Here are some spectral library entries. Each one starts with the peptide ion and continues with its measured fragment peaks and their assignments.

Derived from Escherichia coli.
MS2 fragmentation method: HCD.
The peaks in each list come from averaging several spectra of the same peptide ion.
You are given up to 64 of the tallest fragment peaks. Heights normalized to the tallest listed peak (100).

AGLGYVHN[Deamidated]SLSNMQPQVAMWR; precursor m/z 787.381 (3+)
• 169.134 → 2
• 173.129 → 3
• 175.120 → 11 <y1>
• 197.129 → 3
• 198.125 → 2
• 199.181 → 3
• 202.084 → 3 <internal-SN>
• 215.140 → 5
• 216.100 → 3
• 217.137 → 2
• 242.151 → 3 <b3>
• 244.132 → 4
• 260.108 → 6 <internal-MQ>
• 325.188 → 5 <internal-PQV>
• 373.193 → 3
• 396.227 → 3 <internal-PQVA>
• 434.241 → 2
• 436.220 → 3
• 444.233 → 17 <y7++>
• 492.241 → 5 <y3>
• 499.258 → 4
• 563.277 → 14 <y4>
• 590.319 → 5
• 598.791 → 3 <b12-H2O++>
• 608.294 → 2
• 662.347 → 15 <y5>
• 673.315 → 4 <b13++>
• 698.365 → 6 <b7>
• 773.380 → 4 <y6-NH3>
• 790.406 → 8 <y6>
• 813.400 → 4
• 870.443 → 10
• 887.458 → 100 <y7>
• 900.420 → 5 <b9>
• 959.490 → 2
• 995.494 → 2 <b10-H2O>
• 998.491 → 5 <y8-NH3>
• 1013.506 → 5 <b10>
• 1015.517 → 8 <y8>
• 1030.519 → 4
• 1082.532 → 4 <b11-H2O>
• 1101.541 → 3
• 1196.577 → 3 <b12-H2O>
• 1214.586 → 15 <b12>
• 1317.633 → 2 <a13>
• 1345.628 → 8 <b13>
• 1473.688 → 8 <b14>
How sure: 99%

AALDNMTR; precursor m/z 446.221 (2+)
• 70.066 → 17
• 72.081 → 37
• 73.047 → 5
• 74.061 → 7 <immonium T>
• 84.045 → 6
• 84.081 → 13
• 86.097 → 100 <immonium L/I>
• 87.056 → 3 <immonium N>
• 88.040 → 2 <immonium D>
• 91.058 → 7
• 101.071 → 6
• 102.055 → 5
• 104.053 → 3 <immonium M>
• 110.072 → 25
• 113.071 → 3
• 115.087 → 31 <a2>
• 120.081 → 5
• 129.102 → 18
• 130.086 → 6
• 131.081 → 4
• 136.076 → 10
• 141.066 → 7
• 141.102 → 2
• 143.081 → 20 <b2>
• 143.118 → 4
• 147.113 → 10
• 149.045 → 4
• 157.133 → 9 <internal-AL-CO>
• 158.092 → 3 <y1-NH3>
• 159.076 → 2
• 167.055 → 8
• 168.055 → 3
• 169.133 → 2
• 171.113 → 2
• 173.128 → 11
• 175.119 → 17 <y1>
• 183.113 → 3
• 185.128 → 3 <internal-AL>
• 187.144 → 4
• 197.128 → 3
• 201.123 → 12 <internal-LD-CO>
• 211.144 → 2
• 212.103 → 2
• 215.139 → 9
• 218.150 → 9
• 223.063 → 2
• 225.043 → 2
• 229.118 → 6 <internal-LD>
• 230.077 → 2 <internal-DN>
• 259.140 → 3 <y2-NH3>
• 276.166 → 5 <y2>
• 341.017 → 2
• 342.018 → 5
• 359.028 → 14
• 360.028 → 35
• 361.026 → 8
• 407.206 → 4 <y3>
• 418.228 → 3
• 430.090 → 3
• 504.223 → 2 <y4-NH3>
• 521.250 → 22 <y4>
• 619.251 → 3 <y5-NH3>
• 636.276 → 27 <y5>
• 749.361 → 16 <y6>
How sure: 99%

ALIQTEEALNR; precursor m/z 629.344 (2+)
• 101.071 → 12 <immonium Q>
• 110.072 → 11
• 120.081 → 9
• 124.469 → 10
• 124.488 → 21
• 124.497 → 29
• 124.505 → 9
• 124.515 → 26
• 124.527 → 17
• 124.535 → 12
• 124.546 → 13
• 124.553 → 15
• 124.562 → 16
• 124.571 → 11
• 129.102 → 12
• 131.118 → 10
• 136.076 → 100
• 141.102 → 19
• 147.113 → 12
• 157.133 → 33 <a2>
• 166.086 → 16
• 169.097 → 33
• 175.119 → 39 <y1>
• 183.149 → 8
• 185.128 → 35 <b2>
• 185.165 → 22
• 197.129 → 8
• 207.113 → 42
• 223.108 → 14
• 229.118 → 9
• 235.107 → 16
• 242.150 → 23
• 267.109 → 9
• 267.134 → 21
• 268.165 → 9
• 274.187 → 9
• 301.778 → 14
• 416.213 → 13
• 417.216 → 17
• 473.282 → 11 <y4>
• 487.299 → 14
• 522.782 → 9
• 602.325 → 9 <y5>
• 639.357 → 9
• 697.435 → 32
• 698.438 → 52
• 731.367 → 15 <y6>
• 777.399 → 18
• 807.447 → 9
• 832.416 → 39 <y7>
• 876.467 → 19
• 920.531 → 8
• 943.452 → 11 <y8-NH3>
• 947.505 → 14
• 960.474 → 25 <y8>
• 964.539 → 11
• 965.541 → 19
• 991.568 → 10
• 1008.482 → 12
• 1021.560 → 10
• 1022.561 → 22
• 1044.558 → 14
• 1073.558 → 8 <y9>
• 1095.516 → 10
How sure: 99%

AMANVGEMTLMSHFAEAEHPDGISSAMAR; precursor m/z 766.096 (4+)
• 104.053 → 18 <immonium M>
• 110.072 → 53 <immonium H>
• 120.081 → 18 <immonium F>
• 127.087 → 89
• 129.102 → 6
• 136.076 → 12
• 141.066 → 10
• 158.092 → 7 <y1-NH3>
• 169.061 → 7 <internal-GE-H2O>
• 175.090 → 88 <a2>
• 175.119 → 17 <y1>
• 185.165 → 8
• 186.087 → 41 <internal-AN>
• 186.124 → 21 <internal-NV-CO>
• 187.072 → 10 <internal-GE>
• 187.144 → 8 <internal-TL-CO>
• 197.128 → 7 <internal-TL-H2O>
• 201.124 → 18 <internal-IS>
• 203.085 → 72 <b2>
• 213.160 → 7
• 214.119 → 11 <internal-NV>
• 215.139 → 9 <internal-TL>
• 227.103 → 7
• 229.119 → 12
• 274.122 → 15 <b3>
• 285.156 → 12 <internal-ANV>
• 317.128 → 10 <internal-MAN>
• 318.111 → 7 <internal-GEM>
• 328.169 → 6
• 343.144 → 9
• 388.164 → 16 <b4>
• 401.148 → 7
• 419.159 → 8 <internal-GEMT>
• 442.211 → 10
• 459.239 → 7 <a5>
• 470.207 → 7 <b5-NH3>
• 487.233 → 11 <b5>
• 502.745 → 19 <y10++>
• 571.275 → 12 <y11++>
• 622.298 → 18 <y6>
• 671.315 → 6 <y13++>
• 753.349 → 10 <y21+++>
• 771.355 → 12 <y15++>
• 772.337 → 8
• 792.404 → 33 <y8>
• 797.029 → 11 <y22+++>
• 844.889 → 19 <y16++>
• 859.052 → 33 <y24+++>
• 892.076 → 9 <y25+++>
• 907.431 → 13 <y9>
• 913.418 → 19 <y17++>
• 930.422 → 7
• 954.102 → 8
• 956.935 → 32 <y18++>
• 1004.484 → 100 <y10>
• 1022.455 → 30 <y19++>
• 1078.996 → 15 <y20++>
• 1129.521 → 16 <y21++>
• 1141.542 → 15 <y11>
• 1195.043 → 9 <y22++>
• 1288.074 → 10 <y24++>
• 1341.621 → 7 <y13>
• 1434.604 → 9
• 1541.702 → 7 <y15>
How sure: 99%

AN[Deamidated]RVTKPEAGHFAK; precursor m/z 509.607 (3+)
• 110.072 → 48 <immonium H>
• 117.103 → 11
• 120.081 → 47 <immonium F>
• 129.102 → 100 <y1-H2O>
• 130.086 → 33 <y1-NH3>
• 136.076 → 18
• 141.066 → 6
• 141.102 → 6
• 147.113 → 46 <y1>
• 157.133 → 19
• 158.092 → 6
• 159.077 → 6 <a2>
• 166.061 → 12
• 169.134 → 6
• 173.129 → 6
• 175.119 → 29
• 185.128 → 9
• 193.097 → 24
• 199.108 → 9 <internal-PE-CO>
• 200.139 → 9 <y2-H2O>
• 201.123 → 6 <y2-NH3>
• 218.150 → 22 <y2>
• 227.102 → 9 <internal-PE>
• 228.134 → 17
• 235.119 → 9
• 266.125 → 5 <internal-AGH>
• 343.172 → 9 <b3>
• 365.219 → 9 <y3>
• 378.872 → 5
• 384.722 → 6 <b7++>
• 388.203 → 7
• 428.719 → 37 <y8++>
• 447.586 → 7 <y12+++>
• 484.232 → 5
• 485.319 → 6 <internal-RVTK>
• 485.928 → 5 <y13+++>
• 488.770 → 5
• 492.224 → 11 <internal-PEAGH>
• 503.605 → 15 <precursor-H2O+++>
• 525.278 → 5 <b5-H2O>
• 543.289 → 13 <b5>
• 559.297 → 11 <y5>
• 560.312 → 9
• 567.804 → 24
• 572.797 → 7 <b11-H2O++>
• 581.802 → 67 <b11++>
• 600.347 → 9
• 602.315 → 9
• 630.337 → 23 <y6>
• 639.288 → 5 <internal-PEAGHF>
• 641.339 → 14
• 646.321 → 20
• 655.337 → 23 <b12++>
• 671.384 → 42 <b6>
• 676.857 → 8
• 690.854 → 19 <b13++>
• 699.860 → 7
• 710.326 → 5
• 733.365 → 11
• 741.369 → 5 <y7-H2O>
• 759.378 → 16 <y7>
• 766.356 → 10
• 790.394 → 28
• 856.429 → 21 <y8>
How sure: 99%

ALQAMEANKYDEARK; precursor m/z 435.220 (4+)
• 101.071 → 21 <immonium Q>
• 102.055 → 17 <immonium E>
• 104.053 → 31 <immonium M>
• 110.071 → 24
• 115.087 → 10
• 120.081 → 48
• 127.087 → 16
• 129.102 → 100 <y1-H2O>
• 130.087 → 22 <y1-NH3>
• 136.076 → 46 <immonium Y>
• 143.081 → 12
• 143.118 → 12
• 147.113 → 24 <y1>
• 155.082 → 18
• 157.134 → 77 <a2>
• 175.091 → 13
• 175.120 → 37
• 183.077 → 10
• 185.129 → 19 <b2>
• 185.165 → 12
• 200.140 → 7
• 203.103 → 13
• 210.026 → 11
• 215.139 → 8
• 221.128 → 11
• 226.119 → 22
• 243.146 → 12 <y4-H2O++>
• 244.166 → 8
• 246.156 → 10
• 249.123 → 7
• 261.092 → 9
• 272.172 → 31
• 314.117 → 10
• 365.218 → 19
• 371.240 → 9
• 374.252 → 15 <y3>
• 379.692 → 32
• 403.207 → 14
• 415.233 → 13
• 423.904 → 9
• 429.265 → 11
• 455.243 → 7 <y7++>
• 464.782 → 9
• 490.232 → 9
• 503.290 → 15 <y4>
• 506.907 → 8
• 512.264 → 14 <y8++>
• 512.581 → 21
• 512.913 → 23
• 513.256 → 16
• 515.310 → 26
• 539.266 → 9 <y9-NH3++>
• 547.784 → 24 <y9++>
• 594.789 → 8
• 603.301 → 29 <y10-H2O++>
• 612.304 → 29 <y10++>
• 618.321 → 27 <y5>
• 653.291 → 9
• 666.357 → 17
• 677.826 → 15 <y11++>
• 713.342 → 10 <y12++>
• 729.426 → 75
• 781.384 → 38 <y6>
• 909.475 → 7 <y7>
How sure: 99%